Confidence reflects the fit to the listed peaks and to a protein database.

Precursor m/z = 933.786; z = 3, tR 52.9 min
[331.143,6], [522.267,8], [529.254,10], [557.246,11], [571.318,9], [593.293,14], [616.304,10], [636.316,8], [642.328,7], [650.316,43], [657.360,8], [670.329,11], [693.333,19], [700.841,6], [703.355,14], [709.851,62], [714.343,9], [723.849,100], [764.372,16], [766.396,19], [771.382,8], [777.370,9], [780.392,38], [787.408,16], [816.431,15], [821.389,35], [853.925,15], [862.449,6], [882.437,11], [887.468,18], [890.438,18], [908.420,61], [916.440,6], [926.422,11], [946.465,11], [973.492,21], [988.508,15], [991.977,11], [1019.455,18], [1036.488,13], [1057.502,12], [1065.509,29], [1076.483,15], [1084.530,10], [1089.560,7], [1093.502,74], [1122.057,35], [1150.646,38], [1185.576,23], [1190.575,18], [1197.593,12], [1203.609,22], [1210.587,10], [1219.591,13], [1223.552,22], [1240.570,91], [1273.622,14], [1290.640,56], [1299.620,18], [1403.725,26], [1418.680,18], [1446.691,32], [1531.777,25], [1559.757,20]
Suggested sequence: SGAFGHLFRPDNFIFGQSGAGNNW(+3.99)AK - fairly confident
Monoisotopic mass: 2798.3313 Da
Observed mass: 2798.336 Da
Order taken from the database: S1-G5, P10-D11, N23-K26
Fragment annotation: b13^2+ = 723.849 | y12 = 1240.570 | y11 = 1093.502 | y9 = 908.420 | b12^2+ = 650.316 | b14^2+ = 780.392 | y20^2+ = 1122.057 | y8 = 821.389 | b13 = 1446.691 | y19^2+ = 1065.509 | b11 = 1185.576 | y12-NH3 = 1223.552 | b9 = 973.492 | y6 = 693.333 | y21^2+ = 1190.575 | y10-NH3 = 1019.455 | b12 = 1299.620 | y7 = 764.372 | b15^2+ = 853.925 | y11-NH3 = 1076.483 | b11^2+ = 593.293 | y10 = 1036.488 | y18^2+ = 991.977 | b17^2+ = 946.465 | b7 = 670.329 | b16^2+ = 882.437 | b6 = 557.246 | y22-NH3^2+ = 1210.587 | a6 = 529.254 | y5 = 636.316 | y4 = 522.267 | b14-H2O^2+ = 771.382

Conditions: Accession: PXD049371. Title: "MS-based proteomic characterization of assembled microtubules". Origin (species): Bos taurus. The study examines whether GDP-tubulin can assemble into microtubules. Proteomics compares the protein content of tubulin purified from bovine brain (Total) with microtubules grown from stable GMPCPP seeds in the presence of GDP-tubulin or GTP-tubulin. Proteolysis was carried out with trypsin. For these measurements the instrument was Q Exactive HF.